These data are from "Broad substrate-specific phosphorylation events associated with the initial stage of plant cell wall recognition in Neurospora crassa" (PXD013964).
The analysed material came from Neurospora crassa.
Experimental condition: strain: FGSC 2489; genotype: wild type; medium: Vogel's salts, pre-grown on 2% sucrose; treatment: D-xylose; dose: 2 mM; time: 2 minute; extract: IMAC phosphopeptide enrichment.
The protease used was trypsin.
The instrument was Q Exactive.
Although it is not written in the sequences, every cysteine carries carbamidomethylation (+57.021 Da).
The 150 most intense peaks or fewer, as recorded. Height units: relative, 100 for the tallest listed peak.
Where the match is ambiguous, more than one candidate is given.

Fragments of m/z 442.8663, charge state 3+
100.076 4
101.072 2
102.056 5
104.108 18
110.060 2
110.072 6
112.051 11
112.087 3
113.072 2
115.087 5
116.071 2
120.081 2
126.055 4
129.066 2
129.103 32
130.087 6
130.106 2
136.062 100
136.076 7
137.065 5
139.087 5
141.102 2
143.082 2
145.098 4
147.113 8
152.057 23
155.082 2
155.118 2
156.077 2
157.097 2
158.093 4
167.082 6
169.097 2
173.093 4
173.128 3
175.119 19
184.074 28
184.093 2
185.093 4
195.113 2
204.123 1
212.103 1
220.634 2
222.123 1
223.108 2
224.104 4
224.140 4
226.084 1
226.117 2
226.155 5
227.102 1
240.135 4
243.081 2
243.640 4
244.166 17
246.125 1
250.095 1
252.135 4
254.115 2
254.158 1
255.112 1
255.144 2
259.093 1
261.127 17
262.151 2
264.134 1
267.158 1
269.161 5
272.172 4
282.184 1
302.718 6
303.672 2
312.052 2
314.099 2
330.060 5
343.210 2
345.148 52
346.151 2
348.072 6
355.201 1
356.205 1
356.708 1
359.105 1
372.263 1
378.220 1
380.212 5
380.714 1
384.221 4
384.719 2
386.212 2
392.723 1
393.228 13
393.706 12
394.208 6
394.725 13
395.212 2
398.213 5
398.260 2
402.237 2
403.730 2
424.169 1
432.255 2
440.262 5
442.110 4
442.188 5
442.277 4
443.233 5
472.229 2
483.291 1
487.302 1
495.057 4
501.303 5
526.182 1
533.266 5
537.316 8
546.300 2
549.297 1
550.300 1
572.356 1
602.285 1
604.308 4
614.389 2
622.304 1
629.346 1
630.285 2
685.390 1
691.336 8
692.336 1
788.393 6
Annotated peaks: y1 +R = 175.119, y2 +P = 272.172, y3 +A = 343.210, y4 +P = 440.262, y4++ = 220.634, y5 +P = 537.316, y5++ = 269.161, b2 +QP = 226.117, y1-NH3 = 158.093, a1 = 101.072, a3 = 255.144, imm E = 102.056, imm R-NH3 = 112.087
Candidate: QPGNES[Phospho]PPPAPR, probability 70%; ATS[Phospho]DEEIEKPK, probability 10%
Different peptides fit this precursor.